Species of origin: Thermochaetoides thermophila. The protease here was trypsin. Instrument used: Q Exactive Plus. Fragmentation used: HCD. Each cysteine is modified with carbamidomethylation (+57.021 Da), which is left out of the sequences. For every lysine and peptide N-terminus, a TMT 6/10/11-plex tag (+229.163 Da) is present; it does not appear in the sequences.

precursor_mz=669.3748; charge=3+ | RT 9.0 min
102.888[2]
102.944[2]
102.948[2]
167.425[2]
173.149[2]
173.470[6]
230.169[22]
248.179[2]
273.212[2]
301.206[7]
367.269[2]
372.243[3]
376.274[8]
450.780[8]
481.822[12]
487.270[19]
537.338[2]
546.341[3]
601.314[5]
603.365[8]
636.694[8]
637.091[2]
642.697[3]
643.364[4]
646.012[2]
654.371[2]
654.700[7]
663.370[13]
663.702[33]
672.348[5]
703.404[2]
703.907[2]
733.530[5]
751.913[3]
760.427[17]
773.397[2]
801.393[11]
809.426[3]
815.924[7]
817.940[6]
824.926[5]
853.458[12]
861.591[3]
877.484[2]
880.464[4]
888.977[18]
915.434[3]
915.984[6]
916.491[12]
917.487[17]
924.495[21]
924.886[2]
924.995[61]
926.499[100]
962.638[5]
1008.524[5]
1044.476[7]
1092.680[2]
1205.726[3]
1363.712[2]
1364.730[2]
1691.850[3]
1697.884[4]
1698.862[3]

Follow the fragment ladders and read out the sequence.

Taking the precursor at m/z 669.3748 with its charge of 3+, we get a neutral mass of 2005.103 Da.

The y-ion series, read from the C-terminus, with a start of 19.018 (water plus a proton):
y1 376.274: +357.256 = K(+229.16)
y2 733.530: +357.256 = K(+229.16)
y3 861.591: +128.061 = Q
y4 962.638: +101.047 = T
y6 1205.726: +243.088 = a gap that could be D + Q, or E + N, or G + W
Subtract the last y ion from the whole peptide (MH+): 800.38 = a gap (residues unknown)

b series, reading in from the N-terminus, initial value a proton (1.007):
b1 301.206: +300.199 = A with the terminal +229.16
b2 372.243: +71.037 = A
b3 487.270: +115.027 = D
b4 601.314: +114.044 = N
b5 672.348: +71.034 = A
b6 801.393: +129.045 = E
b7 915.434: +114.041 = N
b8 1044.476: +129.042 = E

The spectrum matches AADNAENETQKK, whose calculated mass is 2005.105 Da.

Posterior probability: 99%
Matched peaks: y1 at 376.274 | y2 at 733.530 | y2++ at 367.269 | y3 at 861.591 | y4 at 962.638 | y4++ at 481.822 | y5++ at 546.341 | y6 at 1205.726 | y6++ at 603.365 | y8++ at 703.404 | y9++ at 760.427 | y10++ at 817.940 | y11++ at 853.458 | b1 at 301.206 | b2 at 372.243 | b3 at 487.270 | b4 at 601.314 | b5 at 672.348 | b6 at 801.393 | b7 at 915.434 | b8 at 1044.476 | b11++ at 815.924 | y5-H2O++ at 537.338 | y9-NH3++ at 751.913 | y10-NH3++ at 809.426 | a1 at 273.212 | a6 at 773.397 | precursor-H2O+++ at 663.370 | precursor-NH3+++ at 663.702 | intact tag at 230.169 | y8++ isotope at 703.907